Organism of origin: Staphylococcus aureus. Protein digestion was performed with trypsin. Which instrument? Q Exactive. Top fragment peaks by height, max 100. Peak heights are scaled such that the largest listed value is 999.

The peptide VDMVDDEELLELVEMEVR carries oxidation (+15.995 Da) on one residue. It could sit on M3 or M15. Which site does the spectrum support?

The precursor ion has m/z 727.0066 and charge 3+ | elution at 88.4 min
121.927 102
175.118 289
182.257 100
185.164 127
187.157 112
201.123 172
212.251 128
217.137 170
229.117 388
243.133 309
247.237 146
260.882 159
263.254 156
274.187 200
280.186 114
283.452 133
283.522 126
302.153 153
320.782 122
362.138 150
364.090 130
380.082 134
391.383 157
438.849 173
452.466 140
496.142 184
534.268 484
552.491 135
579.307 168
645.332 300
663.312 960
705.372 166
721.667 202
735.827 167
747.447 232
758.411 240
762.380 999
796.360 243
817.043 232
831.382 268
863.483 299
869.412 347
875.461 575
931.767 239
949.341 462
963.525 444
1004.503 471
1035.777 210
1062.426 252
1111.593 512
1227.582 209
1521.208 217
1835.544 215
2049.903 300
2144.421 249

Placement on M3 fits y5+ at 663.312, y6+ at 762.380 and y7+ at 875.461; placement on M15 does not. So it is M3: VDM(+15.99)VDDEELLELVEMEVR.

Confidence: firm, 99%
Marked peaks: 175.118 y1+, 274.187 y2+, 362.138 b3+, 534.268 y4+, 663.312 y5+, 762.380 y6+, 875.461 y7+, 949.341 b8+, 1004.503 y8+, 1062.426 b9+